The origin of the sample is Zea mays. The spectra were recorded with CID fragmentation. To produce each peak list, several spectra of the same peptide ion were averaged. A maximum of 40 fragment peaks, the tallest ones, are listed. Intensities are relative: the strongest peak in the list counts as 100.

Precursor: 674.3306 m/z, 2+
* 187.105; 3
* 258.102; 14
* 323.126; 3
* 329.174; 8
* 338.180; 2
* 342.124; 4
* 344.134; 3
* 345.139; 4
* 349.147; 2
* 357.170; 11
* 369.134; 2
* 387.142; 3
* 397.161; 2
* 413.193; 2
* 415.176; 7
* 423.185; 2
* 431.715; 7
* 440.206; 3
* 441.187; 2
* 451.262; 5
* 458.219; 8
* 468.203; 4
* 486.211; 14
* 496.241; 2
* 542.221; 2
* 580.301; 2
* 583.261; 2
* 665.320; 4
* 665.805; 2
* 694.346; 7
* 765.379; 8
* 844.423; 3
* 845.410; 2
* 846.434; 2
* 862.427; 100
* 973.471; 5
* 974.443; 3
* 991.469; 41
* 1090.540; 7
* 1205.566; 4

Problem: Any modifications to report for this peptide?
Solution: No reportable modification.

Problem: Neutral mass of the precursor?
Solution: 1346.647 Da [(m/z − 1.00728) × 2].

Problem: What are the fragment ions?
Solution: {"338.180": "y_2 +YR", "451.262": "y_3 +L", "580.301": "y_4 +E", "694.346": "y_5 +N", "765.379": "y_6 +A", "862.427": "y_7 +P", "431.715": "y_7++", "991.469": "y_8 +E", "496.241": "y_8++", "1090.540": "y_9 +V", "1205.566": "y_10 +D", "258.102": "b_3 +AAD", "357.170": "b_4 +V", "486.211": "b_5 +E", "583.261": "b_6 +P", "844.423": "y_7-H2O", "845.410": "y_7-NH3", "973.471": "y_8-H2O", "974.443": "y_8-NH3", "468.203": "b_5-H2O", "329.174": "a_4", "458.219": "a_5", "665.320": "p-H2O++", "665.805": "p-NH3++", "415.176": "internal ADVE", "441.187": "internal DVEP"}

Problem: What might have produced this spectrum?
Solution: AADVEPANELYR
Match confidence: almost certain, 99%
Also possible: -

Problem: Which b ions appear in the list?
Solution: b3, b4, b5 and b6.